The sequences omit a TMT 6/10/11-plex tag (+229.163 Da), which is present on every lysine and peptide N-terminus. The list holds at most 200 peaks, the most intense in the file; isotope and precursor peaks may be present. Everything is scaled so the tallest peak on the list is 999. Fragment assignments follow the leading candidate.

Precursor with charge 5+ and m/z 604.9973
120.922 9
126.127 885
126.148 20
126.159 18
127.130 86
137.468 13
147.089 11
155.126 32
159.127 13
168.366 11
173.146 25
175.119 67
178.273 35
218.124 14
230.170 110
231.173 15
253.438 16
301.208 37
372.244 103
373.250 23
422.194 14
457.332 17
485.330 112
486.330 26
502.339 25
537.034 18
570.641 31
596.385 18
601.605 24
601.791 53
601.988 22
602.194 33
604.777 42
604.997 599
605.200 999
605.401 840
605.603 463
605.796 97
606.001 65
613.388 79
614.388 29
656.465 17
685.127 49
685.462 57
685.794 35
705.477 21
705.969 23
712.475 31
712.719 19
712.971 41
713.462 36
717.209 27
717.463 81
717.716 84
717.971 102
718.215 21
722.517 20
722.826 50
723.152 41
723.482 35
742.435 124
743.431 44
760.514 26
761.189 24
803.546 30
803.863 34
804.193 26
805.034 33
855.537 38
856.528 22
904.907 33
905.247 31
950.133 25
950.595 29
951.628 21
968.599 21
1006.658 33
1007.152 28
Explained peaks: [(175.119, "y1 +R"), (855.537, "y5"), (805.034, "y10(2+)"), (537.034, "y10(3+)"), (722.826, "y13(3+) +LSK"), (760.514, "y14(3+) +L"), (301.208, "b1 +A"), (372.244, "b2 +A"), (485.330, "b3 +L"), (613.388, "b4 +Q"), (742.435, "b5 +E"), (968.599, "b7 +LL"), (685.127, "b13(3+)"), (950.595, "b7-H2O"), (457.332, "a3"), (604.997, "parent(5+)"), (230.170, "whole tag"), (126.127, "reporter ion"), (127.130, "reporter ion"), (231.173, "whole tag M+1"), (373.250, "b2 M+1"), (486.330, "b3 M+1"), (605.200, "parent(5+) M+1"), (605.401, "parent(5+) M+2"), (605.603, "parent(5+) M+3"), (614.388, "b4 M+1"), (685.462, "b13(3+) M+1"), (685.794, "b13(3+) M+2")]
Call: AALQELLSKGLIKLVSKHR
ID confidence: 99%
Alternative assignments: none close
Mods: only the fixed ones | Theoretical neutral mass: 3019.9409 Da | Error: +3.0 ppm | Share of listed intensity explained: 76% | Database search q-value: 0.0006 | Precursor neutral mass: 3019.950 Da

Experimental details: Species in the dataset: Homo sapiens and Rattus norvegicus. Proteolysis: Arg-C. The measurements used Orbitrap Fusion Lumos as the mass spectrometer and HCD for fragmentation.